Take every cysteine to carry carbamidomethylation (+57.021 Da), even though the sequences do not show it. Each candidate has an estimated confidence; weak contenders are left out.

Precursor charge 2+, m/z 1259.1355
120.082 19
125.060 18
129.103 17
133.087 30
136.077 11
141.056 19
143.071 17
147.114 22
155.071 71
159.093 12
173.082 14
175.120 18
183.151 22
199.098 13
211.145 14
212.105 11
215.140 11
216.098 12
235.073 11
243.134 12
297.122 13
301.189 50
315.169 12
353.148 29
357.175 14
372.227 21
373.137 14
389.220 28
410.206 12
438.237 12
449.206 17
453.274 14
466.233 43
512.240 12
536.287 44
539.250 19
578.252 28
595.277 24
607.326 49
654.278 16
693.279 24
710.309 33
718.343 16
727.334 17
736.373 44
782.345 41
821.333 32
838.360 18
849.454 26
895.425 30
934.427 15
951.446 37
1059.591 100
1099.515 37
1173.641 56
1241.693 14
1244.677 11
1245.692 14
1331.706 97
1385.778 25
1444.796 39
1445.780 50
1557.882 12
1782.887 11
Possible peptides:
1) M[+15.9949]QGTLEDQIIQANPLLEAFGNAK, 90%
Mods: oxidation on M1
Chemical formula: C109H177N29O37S
Calculated monoisotopic mass: 2516.2581 Da
Mass error: -0.7 ppm
Share of listed intensity explained: 29%
Backbone bonds with an ion: 9 of 22
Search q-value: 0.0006
Protein's organism: Homo sapiens
Stretches of unproven order: M1-Q11, P14-L15, G20-A22
Identified fragments: 147.114 (y1), 389.220 (y4), 536.287 (y5), 607.326 (y6), 736.373 (y7), 849.454 (y8), 1059.591 (y10), 1173.641 (y11), 1244.677 (y12), 129.103 (y1-H2O), 315.169 (y3-NH3), 212.105 (b2-CH4SO), 727.334 (b7-CH4SO), 373.137 (internal EDQ), 453.274 (internal PLLE), 120.082 (Imm-F)

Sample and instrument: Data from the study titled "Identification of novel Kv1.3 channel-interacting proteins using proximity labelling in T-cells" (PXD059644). The sample is from Homo sapiens. Conditions of this sample: strain: Jurkat clone E6-1; material: cells; medium: RPMI-1640 with 10% FBS. Enzyme used for proteolysis: trypsin. Instrument = Q Exactive. Fragment m/z values are singly charged equivalents where a charge could be assigned, and as recorded otherwise.